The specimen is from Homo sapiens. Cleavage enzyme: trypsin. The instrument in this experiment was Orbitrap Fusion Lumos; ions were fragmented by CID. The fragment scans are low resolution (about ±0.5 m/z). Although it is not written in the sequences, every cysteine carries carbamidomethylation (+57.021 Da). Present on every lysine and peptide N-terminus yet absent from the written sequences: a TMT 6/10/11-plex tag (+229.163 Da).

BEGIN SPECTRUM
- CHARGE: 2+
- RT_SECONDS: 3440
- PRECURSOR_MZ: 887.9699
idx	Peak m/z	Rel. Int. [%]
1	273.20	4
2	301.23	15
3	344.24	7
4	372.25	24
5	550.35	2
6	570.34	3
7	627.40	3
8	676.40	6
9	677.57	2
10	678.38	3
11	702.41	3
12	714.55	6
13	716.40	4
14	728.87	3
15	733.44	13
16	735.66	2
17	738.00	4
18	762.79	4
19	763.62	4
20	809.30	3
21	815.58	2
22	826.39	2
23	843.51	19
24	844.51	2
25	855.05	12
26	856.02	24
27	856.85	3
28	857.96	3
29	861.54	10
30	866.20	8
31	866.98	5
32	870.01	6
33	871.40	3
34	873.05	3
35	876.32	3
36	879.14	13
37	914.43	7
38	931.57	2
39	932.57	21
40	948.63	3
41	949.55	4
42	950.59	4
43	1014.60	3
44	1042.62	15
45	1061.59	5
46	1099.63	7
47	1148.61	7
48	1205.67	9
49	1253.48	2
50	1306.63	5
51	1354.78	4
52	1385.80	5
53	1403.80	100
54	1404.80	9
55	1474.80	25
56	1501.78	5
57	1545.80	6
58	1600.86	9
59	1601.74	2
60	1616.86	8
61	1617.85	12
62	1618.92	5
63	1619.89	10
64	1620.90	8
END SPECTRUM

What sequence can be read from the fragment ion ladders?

Precursor neutral mass is 1773.925 Da (m/z 887.9699, charge state 2+).

y ladder, starting at 19.018 for water plus a proton, read from the C-terminus:
y 676.40: +657.38 = a gap of unknown composition
y 733.44: +57.04 = G
y 861.54: +128.10 = Q
y 932.57: +71.03 = A
y 1061.59: +129.02 = E
y 1148.61: +87.02 = S
y 1205.67: +57.06 = G
y 1306.63: +100.96 = T
y 1403.80: +97.17 = P
y 1474.80: +71.00 = A
Spacing between the final y ion and MH+: 300.13 = A with the terminal +229.16

b series (read from the N-terminus; start 1.007, a proton):
b1 301.23: +300.22 = A with the terminal +229.16
b2 372.25: +71.02 = A
b4 570.34: +198.09 = a gap consistent with P + T, or V + V
b5 627.40: +57.06 = G
b6 714.55: +87.15 = S
b7 843.51: +128.96 = E
b9 1042.62: +199.11 = a gap consistent with A + Q
b10 1099.63: +57.01 = G
b 1354.78: +255.15 = a gap consistent with R + V
b 1501.78: +147.00 = F
b 1600.86: +99.08 = V
MH+ less water exceeds the last b ion by 156.06, corresponding to R

That gives AAPTGSEAQG[255.15 Da]FVR; these steps do not settle the rest.

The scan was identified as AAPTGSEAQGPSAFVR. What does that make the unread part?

255.15 = PSA (calculated 255.122)
Its calculated mass is 1773.921 Da, and the precursor gives 1773.925.

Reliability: 99%
Peaks accounted for: 1403.80 y14, 1474.80 y15, 372.25 b2, 932.57 y9, 843.51 b7, 301.23 b1, 1042.62 b9, 733.44 y7, 879.14 prec-H2O 2+, 861.54 y8, 1205.67 y12, 1404.80 y14 isotope, 1600.86 b15, 344.24 a2, 1099.63 b10, 1148.61 y11, 714.55 b6, 676.40 y6, 1501.78 b14, 1061.59 y10, 1306.63 y13, 1385.80 y14-H2O, 273.20 a1, 738.00 y15 2+, 1354.78 b13, 716.40 y7-NH3, 570.34 b4, 702.41 y14 2+, 627.40 b5, 1014.60 a9, 815.58 a7, 1601.74 b15 isotope, 677.57 y6 isotope